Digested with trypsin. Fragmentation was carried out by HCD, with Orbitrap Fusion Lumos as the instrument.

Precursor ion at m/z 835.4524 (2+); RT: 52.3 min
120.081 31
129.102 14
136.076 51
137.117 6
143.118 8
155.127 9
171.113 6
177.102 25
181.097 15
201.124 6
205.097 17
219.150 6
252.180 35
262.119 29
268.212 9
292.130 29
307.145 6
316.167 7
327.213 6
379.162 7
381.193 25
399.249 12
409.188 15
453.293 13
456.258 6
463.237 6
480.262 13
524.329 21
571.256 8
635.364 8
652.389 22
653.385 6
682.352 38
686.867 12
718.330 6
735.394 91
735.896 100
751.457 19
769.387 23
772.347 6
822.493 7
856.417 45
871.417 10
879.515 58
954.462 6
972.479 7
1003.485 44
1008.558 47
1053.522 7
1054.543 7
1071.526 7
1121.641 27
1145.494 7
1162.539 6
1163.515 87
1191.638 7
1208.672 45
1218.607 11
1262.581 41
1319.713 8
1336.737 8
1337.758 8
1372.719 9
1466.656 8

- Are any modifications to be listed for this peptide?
  Modified: yes (a heavy SILAC label on K16).

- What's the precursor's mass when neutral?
  Mass (neutral) 1668.890 Da, computed as (m/z − 1.00728) × 2.

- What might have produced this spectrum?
  GIYQSLEGAVQAGQLK[Label:13C(6)15N(2)] - firm

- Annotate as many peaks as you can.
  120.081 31 unassigned
129.102 14 unassigned
136.076 51 Imm-Y
137.117 6 y1-H2O
143.118 8 a2
155.127 9 y1
171.113 6 b2
177.102 25 unassigned
181.097 15 unassigned
201.124 6 unassigned
205.097 17 unassigned
219.150 6 unassigned
252.180 35 unassigned
262.119 29 unassigned
268.212 9 y2
292.130 29 unassigned
307.145 6 unassigned
316.167 7 b3-H2O
327.213 6 unassigned
379.162 7 int(YQS)
381.193 25 unassigned
399.249 12 unassigned
409.188 15 unassigned
453.293 13 y4
456.258 6 unassigned
463.237 6 unassigned
480.262 13 unassigned
524.329 21 y5
571.256 8 unassigned
635.364 8 y6-NH3
652.389 22 y6
653.385 6 unassigned
682.352 38 unassigned
686.867 12 unassigned
718.330 6 unassigned
735.394 91 unassigned
735.896 100 unassigned
751.457 19 y7
769.387 23 unassigned
772.347 6 unassigned
822.493 7 y8
856.417 45 unassigned
871.417 10 unassigned
879.515 58 y9
954.462 6 unassigned
972.479 7 unassigned
1003.485 44 unassigned
1008.558 47 y10
1053.522 7 unassigned
1054.543 7 unassigned
1071.526 7 unassigned
1121.641 27 y11
1145.494 7 unassigned
1162.539 6 unassigned
1163.515 87 unassigned
1191.638 7 y12-NH3
1208.672 45 y12
1218.607 11 unassigned
1262.581 41 unassigned
1319.713 8 y13-NH3
1336.737 8 y13
1337.758 8 unassigned
1372.719 9 unassigned
1466.656 8 unassigned

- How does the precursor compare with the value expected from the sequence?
  Theoretical m/z = 835.4536, thus error = -1.4 ppm.

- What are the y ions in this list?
  y1, y2, y4, y5, y6, y7, y8, y9, y10, y11, y12 and y13.